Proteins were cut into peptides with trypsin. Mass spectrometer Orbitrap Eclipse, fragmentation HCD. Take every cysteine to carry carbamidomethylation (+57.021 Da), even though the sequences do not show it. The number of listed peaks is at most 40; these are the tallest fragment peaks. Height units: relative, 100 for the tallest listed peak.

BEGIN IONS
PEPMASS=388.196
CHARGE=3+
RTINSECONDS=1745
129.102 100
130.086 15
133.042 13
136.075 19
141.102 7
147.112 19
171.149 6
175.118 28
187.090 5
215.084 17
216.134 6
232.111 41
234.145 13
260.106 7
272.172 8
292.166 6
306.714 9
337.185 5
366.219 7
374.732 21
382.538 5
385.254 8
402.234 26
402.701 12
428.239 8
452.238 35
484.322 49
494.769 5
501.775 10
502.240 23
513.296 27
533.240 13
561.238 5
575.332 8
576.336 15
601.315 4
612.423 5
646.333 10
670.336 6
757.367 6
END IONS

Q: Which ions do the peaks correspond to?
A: 129.10 (y1-18), 130.09 (y1-17), 133.04 (a1), 147.11 (y1), 216.13 (y2-18), 232.11 (a2), 234.15 (y2), 260.11 (b2), 337.19 (y6^2+), 402.23 (y4), 402.70 (y7^2+), 452.24 (y8^2+), 501.78 (y9^2+), 502.24 (internal VMRD)

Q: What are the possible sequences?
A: CVVMRDPASK
ID confidence: very high, 99%
Runners-up: nothing close

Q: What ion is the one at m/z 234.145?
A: m/z 234.145 is due to y2, that is, the last 2 residues (SK), charge 1+.

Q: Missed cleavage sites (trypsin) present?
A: 1, after R5.